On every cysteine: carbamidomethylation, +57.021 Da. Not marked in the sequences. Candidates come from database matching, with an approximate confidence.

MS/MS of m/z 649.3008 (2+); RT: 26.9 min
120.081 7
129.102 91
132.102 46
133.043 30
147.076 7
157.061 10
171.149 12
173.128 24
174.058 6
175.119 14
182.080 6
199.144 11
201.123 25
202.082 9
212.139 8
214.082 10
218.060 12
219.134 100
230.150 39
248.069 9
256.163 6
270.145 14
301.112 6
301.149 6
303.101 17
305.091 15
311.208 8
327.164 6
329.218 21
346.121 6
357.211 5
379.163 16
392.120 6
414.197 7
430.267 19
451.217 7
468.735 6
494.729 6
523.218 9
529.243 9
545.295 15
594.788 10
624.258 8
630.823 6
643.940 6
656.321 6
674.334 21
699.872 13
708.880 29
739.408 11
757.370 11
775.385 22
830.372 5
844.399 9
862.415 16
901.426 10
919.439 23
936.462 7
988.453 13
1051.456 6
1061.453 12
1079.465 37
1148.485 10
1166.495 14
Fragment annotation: y1 (132.102), y2 (219.134), y3 (379.163), y5 (523.218), y6 (624.258), b2 (230.150), b3 (329.218), b4 (430.267), b5 (545.295), b6 (674.334), b7 (775.385), b8 (862.415), b9 (919.439), b10 (1079.465), b11 (1166.495), y2-H2O (201.123), b2-H2O (212.139), b3-H2O (311.208), b6-H2O (656.321), b7-H2O (757.370), b8-H2O (844.399), b9-H2O (901.426), b9-H2O++ (451.217), b10-H2O (1061.453), b11-H2O (1148.485), int. GC (218.060), int. CS (248.069), int. SGC (305.091), int. SGCS (392.120), Imm-C(cam) (133.043)
Proposed sequence: TKVTDETSGCSL
Conf.: 99%
Lower-ranked matches: none in contention
Theoretical neutral mass: 1296.5867 Da; Mass error: +0.2 ppm; Share of listed intensity explained: 59%; Cleavages seen: 10 of 11; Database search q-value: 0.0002; Neutral mass: 1296.587 Da

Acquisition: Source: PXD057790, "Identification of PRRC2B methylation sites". Species of origin: Homo sapiens. Recorded for this sample: strain: HEK 293T; extract: chymotrypsin digest. Enzyme: chymotrypsin. Which instrument and fragmentation? Q Exactive and HCD.